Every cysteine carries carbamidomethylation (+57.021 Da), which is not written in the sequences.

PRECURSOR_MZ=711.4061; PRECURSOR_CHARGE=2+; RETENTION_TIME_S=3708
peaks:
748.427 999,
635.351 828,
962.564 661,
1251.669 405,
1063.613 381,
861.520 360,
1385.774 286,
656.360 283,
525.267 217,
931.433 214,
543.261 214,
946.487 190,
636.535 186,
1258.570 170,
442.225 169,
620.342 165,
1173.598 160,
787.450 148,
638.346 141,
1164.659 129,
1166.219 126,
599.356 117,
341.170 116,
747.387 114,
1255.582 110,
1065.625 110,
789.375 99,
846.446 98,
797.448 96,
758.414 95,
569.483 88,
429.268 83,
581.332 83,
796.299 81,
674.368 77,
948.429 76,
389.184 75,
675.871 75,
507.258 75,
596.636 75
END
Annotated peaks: 429.27 is internal TTIL, 442.23 is b5-H2O, 635.35 is y5, 656.36 is b7-H2O, 674.37 is b7, 748.43 is y6, 787.45 is b8, 861.52 is y7, 962.56 is y8, 1063.61 is y9, 1164.66 is y10
Interpretation: AVSTTTILPSYIR (prob. 99%)
Mods: none; Calculated monoisotopic mass: 1420.7926 Da; Error: +3.6 ppm; Explained intensity: 50%; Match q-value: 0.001; Peptide ends: one end was not made by the enzyme

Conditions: Proteins were subjected to digestion with trypsin. Spectra from timsTOF Pro.